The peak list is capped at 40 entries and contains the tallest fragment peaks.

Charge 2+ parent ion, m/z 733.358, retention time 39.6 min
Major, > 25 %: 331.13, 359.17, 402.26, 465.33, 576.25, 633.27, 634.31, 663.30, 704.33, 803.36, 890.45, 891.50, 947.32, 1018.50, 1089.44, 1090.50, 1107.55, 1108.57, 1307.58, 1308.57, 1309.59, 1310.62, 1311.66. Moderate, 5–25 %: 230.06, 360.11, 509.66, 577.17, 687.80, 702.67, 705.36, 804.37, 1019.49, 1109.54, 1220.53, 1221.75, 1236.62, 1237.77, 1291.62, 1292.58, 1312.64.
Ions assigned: 331.13 a1; 359.17 b1; 576.25 y6 or b3; 633.27 b4; 634.31 b4 isotope; 663.30 y7; 704.33 a5; 803.36 b6; 804.37 b6 isotope; 890.45 y10; 891.50 y10 isotope; 947.32 b8; 1018.50 b9; 1019.49 b9 isotope; 1089.44 b10; 1107.55 y12; 1108.57 y12 isotope; 1220.53 b11; 1291.62 b12; 1292.58 b12 isotope
Ranking:
1. (tmt)-EGC(cam)GVASGAAMAR	secure
Theoretical neutral mass: 1464.7016 Da
Bonds covered: 9 of 12
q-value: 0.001
Protein match: VWFA domain-containing protein (PECAL_6P14800, A0A8J2T0H9)
Taxon: Pelagomonas calceolata
Neutral mass: 1464.701 Da

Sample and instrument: Biological source: Pelagomonas calceolata. The study examines how the marine pelagophyte Pelagomonas calceolata acclimates to combined iron and light limitation. Cultures grown at high or low light and iron replete, deplete, or iron-resupplied were sampled at day and night for TMT-labelled proteomics, pooled into five TMT 10-plex sets with internal reference channels and fractionated by high-pH chromatography. Sample conditions: strain: CCMP1756; material: cells; medium: Aquil synthetic seawater; mixed conditions: iron replete, deplete and resupply at high and low light, day and night, plus pooled reference; fraction: 10. Proteolytic enzyme: trypsin. The measurements used LTQ Orbitrap Velos as the mass spectrometer and CID for fragmentation. Low-resolution MS/MS; allow 0.5 m/z on fragment masses.